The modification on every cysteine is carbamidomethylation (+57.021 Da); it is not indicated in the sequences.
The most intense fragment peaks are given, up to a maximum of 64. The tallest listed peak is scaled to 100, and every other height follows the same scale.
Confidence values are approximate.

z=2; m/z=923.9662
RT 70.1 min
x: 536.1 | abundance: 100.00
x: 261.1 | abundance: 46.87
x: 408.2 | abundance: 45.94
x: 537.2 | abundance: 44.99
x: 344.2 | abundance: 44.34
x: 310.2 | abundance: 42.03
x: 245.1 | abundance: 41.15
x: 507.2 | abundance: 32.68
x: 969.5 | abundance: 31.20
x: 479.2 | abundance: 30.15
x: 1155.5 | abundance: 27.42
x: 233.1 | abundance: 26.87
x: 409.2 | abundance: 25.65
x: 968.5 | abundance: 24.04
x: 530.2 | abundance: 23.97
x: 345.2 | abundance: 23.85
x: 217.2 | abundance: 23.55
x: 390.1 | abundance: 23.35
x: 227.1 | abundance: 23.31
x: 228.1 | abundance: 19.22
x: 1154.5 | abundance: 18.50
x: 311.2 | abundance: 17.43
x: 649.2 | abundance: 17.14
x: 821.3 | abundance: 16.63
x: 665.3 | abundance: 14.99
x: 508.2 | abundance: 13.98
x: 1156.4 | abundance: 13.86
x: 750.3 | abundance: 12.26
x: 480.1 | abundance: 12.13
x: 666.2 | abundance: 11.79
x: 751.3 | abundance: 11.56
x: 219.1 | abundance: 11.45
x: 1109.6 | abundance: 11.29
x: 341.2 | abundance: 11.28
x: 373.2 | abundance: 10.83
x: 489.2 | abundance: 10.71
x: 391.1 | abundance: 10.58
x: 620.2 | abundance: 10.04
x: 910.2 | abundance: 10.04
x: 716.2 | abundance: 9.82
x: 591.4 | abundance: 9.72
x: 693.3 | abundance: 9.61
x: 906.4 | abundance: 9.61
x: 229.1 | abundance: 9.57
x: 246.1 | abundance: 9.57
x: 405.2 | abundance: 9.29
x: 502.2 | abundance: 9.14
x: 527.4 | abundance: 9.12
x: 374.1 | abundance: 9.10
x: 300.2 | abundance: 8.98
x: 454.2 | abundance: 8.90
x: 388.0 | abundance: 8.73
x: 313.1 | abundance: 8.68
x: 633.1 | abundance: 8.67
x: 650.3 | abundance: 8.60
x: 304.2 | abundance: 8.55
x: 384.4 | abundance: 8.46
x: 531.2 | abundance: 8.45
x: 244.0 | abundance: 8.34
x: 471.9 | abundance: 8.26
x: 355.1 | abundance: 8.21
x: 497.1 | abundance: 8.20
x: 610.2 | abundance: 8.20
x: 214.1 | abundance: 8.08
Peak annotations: 233.1: a2 | 261.1: b2 | 310.2: y2 | 390.1: b3-H2O | 408.2: b3 | 479.2: a4 | 489.2: b4-H2O | 507.2: b4 | 508.2: b4 M+1 | 536.1: y4 | 537.2: y4 M+1 | 649.2: y5 | 650.3: y5 M+1 | 665.3: a5 | 693.3: b5 | 750.3: y6 | 821.3: y7 | 968.5: y8 | 1154.5: y9
Putative peptide: YPFVWWFATLPEYK
Confidence in the match: high, 99%
Mods: none | Chemical formula: C97H123N17O20 | Bonds covered: 10 of 13 | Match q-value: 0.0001 | Stretches of unproven order: Y1-P2, P11-E12, Y13-K14

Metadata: The sample was obtained from Bacillus subtilis subsp. subtilis NCIB 3610 = ATCC 6051 = DSM 10. Recorded for this sample: strain: NCIB 3610; material: pellicle biofilm cells; time: 28 h. The peptides come from proteins digested with trypsin. Fragmentation technique: HCD. Fragment masses are of low resolution, good to about 0.5 m/z.